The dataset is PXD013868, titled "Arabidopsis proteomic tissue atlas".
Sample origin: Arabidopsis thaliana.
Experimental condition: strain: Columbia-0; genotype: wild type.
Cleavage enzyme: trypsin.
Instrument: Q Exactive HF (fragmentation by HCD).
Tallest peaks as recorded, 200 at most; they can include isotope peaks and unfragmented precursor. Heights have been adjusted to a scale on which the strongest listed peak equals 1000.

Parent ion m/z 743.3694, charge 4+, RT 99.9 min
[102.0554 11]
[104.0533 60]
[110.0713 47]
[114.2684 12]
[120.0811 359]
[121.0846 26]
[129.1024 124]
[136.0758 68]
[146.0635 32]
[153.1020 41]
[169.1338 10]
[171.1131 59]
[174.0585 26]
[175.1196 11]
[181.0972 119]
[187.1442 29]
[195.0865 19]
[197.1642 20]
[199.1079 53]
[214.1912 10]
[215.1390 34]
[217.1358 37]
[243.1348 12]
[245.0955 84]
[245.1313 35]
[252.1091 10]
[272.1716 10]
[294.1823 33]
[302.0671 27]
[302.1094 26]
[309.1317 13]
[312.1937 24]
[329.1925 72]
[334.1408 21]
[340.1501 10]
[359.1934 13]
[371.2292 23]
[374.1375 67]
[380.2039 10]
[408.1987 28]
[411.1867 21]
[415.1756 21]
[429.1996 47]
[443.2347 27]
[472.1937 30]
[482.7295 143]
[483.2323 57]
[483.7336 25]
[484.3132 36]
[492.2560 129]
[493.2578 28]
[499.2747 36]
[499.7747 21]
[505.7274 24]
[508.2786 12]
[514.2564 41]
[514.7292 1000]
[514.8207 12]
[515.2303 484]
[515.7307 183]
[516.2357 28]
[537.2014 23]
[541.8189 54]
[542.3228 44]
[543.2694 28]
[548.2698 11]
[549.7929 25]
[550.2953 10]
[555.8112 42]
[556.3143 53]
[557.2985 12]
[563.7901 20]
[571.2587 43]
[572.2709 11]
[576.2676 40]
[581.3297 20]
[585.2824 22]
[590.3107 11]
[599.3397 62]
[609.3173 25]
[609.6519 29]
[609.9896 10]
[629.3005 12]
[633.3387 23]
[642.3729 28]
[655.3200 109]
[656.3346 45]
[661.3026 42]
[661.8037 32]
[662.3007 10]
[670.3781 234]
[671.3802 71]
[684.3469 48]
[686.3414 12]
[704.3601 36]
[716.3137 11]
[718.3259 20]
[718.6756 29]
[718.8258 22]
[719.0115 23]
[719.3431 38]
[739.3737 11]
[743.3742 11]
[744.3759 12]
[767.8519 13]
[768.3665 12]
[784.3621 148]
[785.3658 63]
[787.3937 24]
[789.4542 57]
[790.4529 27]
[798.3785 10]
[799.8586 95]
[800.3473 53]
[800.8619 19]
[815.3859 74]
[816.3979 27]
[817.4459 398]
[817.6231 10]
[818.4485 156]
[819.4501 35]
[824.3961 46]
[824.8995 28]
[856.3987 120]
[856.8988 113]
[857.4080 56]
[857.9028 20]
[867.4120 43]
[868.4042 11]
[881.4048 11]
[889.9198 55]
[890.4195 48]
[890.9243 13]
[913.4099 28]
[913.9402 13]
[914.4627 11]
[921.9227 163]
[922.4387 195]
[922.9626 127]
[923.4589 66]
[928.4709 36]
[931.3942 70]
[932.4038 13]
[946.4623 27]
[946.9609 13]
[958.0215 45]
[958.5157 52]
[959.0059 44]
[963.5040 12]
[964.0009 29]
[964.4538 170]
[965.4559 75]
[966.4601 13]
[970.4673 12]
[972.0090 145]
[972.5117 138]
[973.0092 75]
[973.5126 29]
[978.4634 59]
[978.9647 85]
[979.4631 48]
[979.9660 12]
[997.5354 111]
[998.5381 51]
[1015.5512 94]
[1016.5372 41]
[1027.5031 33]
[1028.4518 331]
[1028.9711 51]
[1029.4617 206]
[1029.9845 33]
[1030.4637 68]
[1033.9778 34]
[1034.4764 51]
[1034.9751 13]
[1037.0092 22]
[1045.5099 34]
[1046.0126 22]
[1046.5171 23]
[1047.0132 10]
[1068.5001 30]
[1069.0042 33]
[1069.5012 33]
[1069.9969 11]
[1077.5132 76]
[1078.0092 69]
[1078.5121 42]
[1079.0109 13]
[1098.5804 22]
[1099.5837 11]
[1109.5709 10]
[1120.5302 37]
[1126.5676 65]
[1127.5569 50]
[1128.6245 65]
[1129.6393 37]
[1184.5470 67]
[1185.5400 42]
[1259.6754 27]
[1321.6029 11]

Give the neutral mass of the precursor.
Take the m/z, subtract 1.00728, multiply what remains by 4, and you get 2969.448 Da.

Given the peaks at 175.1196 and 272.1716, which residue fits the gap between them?
Spacing 97.0520 -> proline (P), residue mass 97.0528.

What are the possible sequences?
KIEIDAFPTLMLYNHGVPM(ox)EYYGPR
Assignment confidence: 99%

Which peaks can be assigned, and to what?
175.1196 [y(1)] | 272.1716 [y(2)] | 329.1925 [y(3)] | 492.2560 [y(4)] | 655.3200 [y(5)] | 784.3621 [y(6)] | 931.3942 [y(7)] | 1028.4518 [y(8)] | 514.7292 [y(8)++] | 1184.5470 [y(10)] | 1321.6029 [y(11)] | 661.3026 [y(11)++] | 718.3259 [y(12)++] | 799.8586 [y(13)++] | 856.3987 [y(14)++] | 921.9227 [y(15)++] | 978.4634 [y(16)++] | 1077.5132 [y(18)++] | 718.6756 [y(18)+++] | 867.4120 [y(22)+++] | 371.2292 [b(3)] | 484.3132 [b(4)] | 599.3397 [b(5)] | 670.3781 [b(6)] | 817.4459 [b(7)] | 1015.5512 [b(9)] | 508.2786 [b(9)++] | 1128.6245 [b(10)] | 1259.6754 [b(11)] | 972.0090 [b(17)++] | 964.4538 [y(8)-CH4SO] | 482.7295 [y(8)-CH4SO++] | 505.7274 [y(8)-H2O++] | 629.3005 [y(11)-CH4SO++] | 824.3961 [y(14)-CH4SO++] | 889.9198 [y(15)-CH4SO++] | 913.4099 [y(15)-NH3++] | 946.4623 [y(16)-CH4SO++] | 1045.5099 [y(18)-CH4SO++] | 1068.5001 [y(18)-H2O++] | 581.3297 [b(5)-H2O] | 997.5354 [b(9)-H2O] | 499.2747 [b(9)-H2O++] | 555.8112 [b(10)-H2O++] | 963.5040 [b(17)-NH3++] | 214.1912 [a(2)] | 789.4542 [a(7)] | 743.3742 [parent++++] | 171.1131 [internal PT-CO] | 181.0972 [internal PT-H2O] | 187.1442 [internal TL-CO] | 195.0865 [internal HG] | 199.1079 [internal PT] | 215.1390 [internal TL] | 217.1358 [internal LM-CO] | 243.1348 [internal IE] | 245.0955 [internal PM(ox)] | 245.1313 [internal LM] | 252.1091 [internal NH] | 294.1823 [internal PTL-H2O] | 309.1317 [internal NHG] | 312.1937 [internal PTL] | 334.1408 [internal DAF] | 374.1375 [internal PM(ox)E] | 408.1987 [internal MLY] | 415.1756 [internal YNH] | 429.1996 [internal EIDA] | 443.2347 [internal PTLM] | 472.1937 [internal YNHG] | 537.2014 [internal PM(ox)EY] | 556.3143 [internal PTLML] | 102.0554 [E immonium] | 104.0533 [M immonium] | 110.0713 [H immonium] | 120.0811 [F immonium] | 136.0758 [Y immonium] | 121.0846 [F immonium 13C] | 483.2323 [y(8)-CH4SO++ 13C] | 483.7336 [y(8)-CH4SO++ 13C2] | 493.2578 [y(4) 13C] | 499.7747 [b(9)-H2O++ 13C] | 515.2303 [y(8)++ 13C] | 515.7307 [y(8)++ 13C2] | 516.2357 [y(8)++ 13C3] | 661.8037 [y(11)++ 13C] | 662.3007 [y(11)++ 13C2] | 671.3802 [b(6) 13C] | 718.8258 [y(12)++ 13C] | 719.0115 [y(18)+++ 13C] | 719.3431 [y(18)+++ 13C2] | 785.3658 [y(6) 13C] | 790.4529 [a(7) 13C] | 818.4485 [b(7) 13C] | 819.4501 [b(7) 13C2] | 824.8995 [y(14)-CH4SO++ 13C] | 856.8988 [y(14)++ 13C] | 857.4080 [y(14)++ 13C2] | 857.9028 [y(14)++ 13C3] | 890.4195 [y(15)-CH4SO++ 13C] | 890.9243 [y(15)-CH4SO++ 13C2] | 932.4038 [y(7) 13C] | 946.9609 [y(16)-CH4SO++ 13C] | 965.4559 [y(8)-CH4SO 13C] | 966.4601 [y(8)-CH4SO 13C2] | 972.5117 [b(17)++ 13C] | 973.0092 [b(17)++ 13C2] | 973.5126 [b(17)++ 13C3] | 978.9647 [y(16)++ 13C] | 979.4631 [y(16)++ 13C2] | 979.9660 [y(16)++ 13C3] | 998.5381 [b(9)-H2O 13C] | 1029.4617 [y(8) 13C] | 1030.4637 [y(8) 13C2] | 1046.0126 [y(18)-CH4SO++ 13C] | 1046.5171 [y(18)-CH4SO++ 13C2] | 1047.0132 [y(18)-CH4SO++ 13C3] | 1069.0042 [y(18)-H2O++ 13C] | 1069.5012 [y(18)-H2O++ 13C2] | 1069.9969 [y(18)-H2O++ 13C3] | 1078.0092 [y(18)++ 13C] | 1078.5121 [y(18)++ 13C2] | 1079.0109 [y(18)++ 13C3] | 1185.5400 [y(10) 13C]

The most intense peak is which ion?
Peak at m/z 514.7292, assigned y(8)++: the last 8 residues (PMEYYGPR), charge 2+.

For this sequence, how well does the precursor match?
From the calculated m/z, 743.3687, an error of +1.0 ppm follows.

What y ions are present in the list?
y1, y2, y3, y4, y5, y6, y7, y8, y10, y11, y12, y13, y14, y15, y16, y18 and y22.